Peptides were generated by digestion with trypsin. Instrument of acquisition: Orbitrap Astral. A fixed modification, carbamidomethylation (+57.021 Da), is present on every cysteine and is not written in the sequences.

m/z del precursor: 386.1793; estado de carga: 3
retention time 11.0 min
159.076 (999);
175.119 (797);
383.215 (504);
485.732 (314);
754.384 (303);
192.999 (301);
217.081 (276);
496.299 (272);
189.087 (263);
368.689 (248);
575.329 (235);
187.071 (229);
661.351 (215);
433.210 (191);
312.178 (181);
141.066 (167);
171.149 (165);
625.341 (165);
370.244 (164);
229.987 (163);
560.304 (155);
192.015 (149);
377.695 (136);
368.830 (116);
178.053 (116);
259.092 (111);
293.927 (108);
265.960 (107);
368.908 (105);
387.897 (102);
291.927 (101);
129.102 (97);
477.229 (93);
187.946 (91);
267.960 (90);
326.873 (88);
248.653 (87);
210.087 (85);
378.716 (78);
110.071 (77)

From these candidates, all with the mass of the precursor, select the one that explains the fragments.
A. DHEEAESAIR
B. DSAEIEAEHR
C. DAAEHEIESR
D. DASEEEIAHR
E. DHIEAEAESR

Option D, DASEEEIAHR. Matched b and y ions by option: 1 for A, 4 for B, 3 for C, 10 for D and 1 for E.

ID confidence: high, 99%
Peak identities:
imm H: 110.071
a2: 159.076
y1: 175.119
b2: 187.071
int(SE-28): 189.087
int(SE): 217.081
y4^2+: 248.653
int(EE): 259.092
y2: 312.178
y6-18^2+: 368.689
y6^2+: 377.695
y3: 383.215
y7-18^2+: 433.210
y8^2+: 485.732
y4: 496.299
y5: 625.341
y6: 754.384